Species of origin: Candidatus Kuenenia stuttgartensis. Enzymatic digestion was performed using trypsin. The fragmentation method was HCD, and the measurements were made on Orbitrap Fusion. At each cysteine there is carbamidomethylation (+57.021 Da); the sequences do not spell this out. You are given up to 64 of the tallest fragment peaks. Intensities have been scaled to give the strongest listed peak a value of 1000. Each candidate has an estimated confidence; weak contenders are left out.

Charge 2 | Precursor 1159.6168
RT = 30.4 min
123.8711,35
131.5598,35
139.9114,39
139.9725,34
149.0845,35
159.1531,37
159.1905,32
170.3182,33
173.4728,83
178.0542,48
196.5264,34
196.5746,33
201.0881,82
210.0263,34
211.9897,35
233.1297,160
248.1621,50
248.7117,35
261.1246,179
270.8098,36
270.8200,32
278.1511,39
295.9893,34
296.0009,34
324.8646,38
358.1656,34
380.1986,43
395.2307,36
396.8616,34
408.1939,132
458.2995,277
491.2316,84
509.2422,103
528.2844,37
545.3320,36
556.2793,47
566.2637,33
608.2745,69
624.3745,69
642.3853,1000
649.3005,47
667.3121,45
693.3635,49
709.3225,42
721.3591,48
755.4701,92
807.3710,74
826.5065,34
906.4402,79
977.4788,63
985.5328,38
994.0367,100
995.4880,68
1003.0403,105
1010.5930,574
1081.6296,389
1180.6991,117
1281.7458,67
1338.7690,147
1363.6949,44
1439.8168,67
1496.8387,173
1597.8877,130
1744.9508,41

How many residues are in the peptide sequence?
The peptide is 23 residues long.

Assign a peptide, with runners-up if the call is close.
EALPYFTGTGTVAPSAIPSPLTK, confident

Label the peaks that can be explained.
[(201.0881, "b2"), (233.1297, "PY-CO internal"), (248.1621, "y2"), (261.1246, "PY internal"), (395.2307, "IPSP internal"), (408.1939, "PYF internal"), (458.2995, "y4"), (509.2422, "PYFT internal"), (545.3320, "y5"), (556.2793, "b5-H2O"), (566.2637, "PYFTG internal"), (624.3745, "y6-H2O"), (642.3853, "y6"), (667.3121, "PYFTGT internal"), (693.3635, "a6"), (721.3591, "b6"), (755.4701, "y7"), (826.5065, "y8"), (994.0367, "y20-H2O++"), (1003.0403, "y20++"), (1010.5930, "y10"), (1081.6296, "y11"), (1180.6991, "y12"), (1281.7458, "y13"), (1338.7690, "y14"), (1439.8168, "y15"), (1496.8387, "y16"), (1597.8877, "y17"), (1744.9508, "y18")]

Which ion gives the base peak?
The peak at m/z 642.3853 belongs to y6, i.e. the last 6 residues (PSPLTK), charge 1+.

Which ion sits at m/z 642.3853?
The ion y6 gives the peak at m/z 642.3853; it corresponds to the last 6 residues (PSPLTK), charge 1+.